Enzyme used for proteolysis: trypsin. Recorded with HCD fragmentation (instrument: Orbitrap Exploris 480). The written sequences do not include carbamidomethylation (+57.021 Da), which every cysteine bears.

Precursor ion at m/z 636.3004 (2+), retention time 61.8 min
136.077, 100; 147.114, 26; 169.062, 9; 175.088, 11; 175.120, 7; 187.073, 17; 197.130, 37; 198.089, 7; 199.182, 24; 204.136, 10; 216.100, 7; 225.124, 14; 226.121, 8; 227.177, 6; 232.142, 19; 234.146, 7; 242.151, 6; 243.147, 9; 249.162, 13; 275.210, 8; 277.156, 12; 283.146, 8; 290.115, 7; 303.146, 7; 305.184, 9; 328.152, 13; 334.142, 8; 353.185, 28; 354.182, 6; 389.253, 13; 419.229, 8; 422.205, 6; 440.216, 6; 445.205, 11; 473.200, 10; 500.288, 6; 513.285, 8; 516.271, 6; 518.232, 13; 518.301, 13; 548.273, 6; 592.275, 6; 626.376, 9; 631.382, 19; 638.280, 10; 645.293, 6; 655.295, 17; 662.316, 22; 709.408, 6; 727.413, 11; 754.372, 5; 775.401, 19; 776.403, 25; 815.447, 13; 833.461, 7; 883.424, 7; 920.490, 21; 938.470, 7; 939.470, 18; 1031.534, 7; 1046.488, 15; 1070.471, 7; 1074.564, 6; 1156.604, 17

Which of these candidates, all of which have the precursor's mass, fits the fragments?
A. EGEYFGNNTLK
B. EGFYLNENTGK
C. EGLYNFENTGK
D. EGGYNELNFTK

Choose B, EGFYLNENTGK. A count of matched b and y ions gives 2 for A, 10 for B, 6 for C and 2 for D.

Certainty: confident, 99%
Ion assignments: 147.11: y1; 204.14: y2; 305.18: y3; 419.23: y4; 548.27: y5; 662.32: y6; 775.40: y7; 938.47: y8; 187.07: b2; 334.14: b3; 645.29: y6-NH3; 169.06: b2-H2O; 592.28: b5-H2O; 136.08: immonium Y